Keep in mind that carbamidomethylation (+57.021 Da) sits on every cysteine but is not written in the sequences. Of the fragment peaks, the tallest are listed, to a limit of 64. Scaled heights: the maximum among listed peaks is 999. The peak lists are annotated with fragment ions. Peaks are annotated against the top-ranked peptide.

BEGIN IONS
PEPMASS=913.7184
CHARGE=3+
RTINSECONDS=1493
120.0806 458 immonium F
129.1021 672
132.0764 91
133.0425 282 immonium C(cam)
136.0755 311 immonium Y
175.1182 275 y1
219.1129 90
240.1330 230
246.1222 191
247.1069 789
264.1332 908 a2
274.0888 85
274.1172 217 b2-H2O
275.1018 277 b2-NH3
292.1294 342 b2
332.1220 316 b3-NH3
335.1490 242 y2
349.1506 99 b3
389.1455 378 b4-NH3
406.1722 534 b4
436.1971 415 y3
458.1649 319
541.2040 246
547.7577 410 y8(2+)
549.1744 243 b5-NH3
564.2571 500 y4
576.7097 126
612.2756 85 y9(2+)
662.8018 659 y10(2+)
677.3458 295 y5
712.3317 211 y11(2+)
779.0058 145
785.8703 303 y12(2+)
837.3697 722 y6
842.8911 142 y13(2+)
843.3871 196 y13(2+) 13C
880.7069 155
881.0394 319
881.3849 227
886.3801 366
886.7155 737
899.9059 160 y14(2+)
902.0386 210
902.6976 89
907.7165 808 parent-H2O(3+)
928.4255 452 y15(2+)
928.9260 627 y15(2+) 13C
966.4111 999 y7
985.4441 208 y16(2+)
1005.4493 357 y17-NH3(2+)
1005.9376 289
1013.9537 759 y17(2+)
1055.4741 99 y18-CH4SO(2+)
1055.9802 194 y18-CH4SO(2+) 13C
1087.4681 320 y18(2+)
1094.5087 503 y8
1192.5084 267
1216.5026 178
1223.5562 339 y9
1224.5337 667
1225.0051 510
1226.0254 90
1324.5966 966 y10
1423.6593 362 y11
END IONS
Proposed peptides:
#1 QYGGCM[+15.9949]GNGNNFVTEKECLQTCR 0.99
Modified residues: oxidation on M6
Molecular formula: C109H171N35O40S4
Error: +1.0 ppm
Intensity explained: 69%
Protein match: Protein AMBP (AMBP, P02760)
Residues: 260-282
Species: Homo sapiens

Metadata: The sample under study is from Homo sapiens. Sample details: material: urine; clinical group: healthy; extract: protein fraction (ultrafiltration retentate, digested); fraction: fraction 6; method: LC-MS/MS, Q Exactive. Peptides were fragmented with HCD.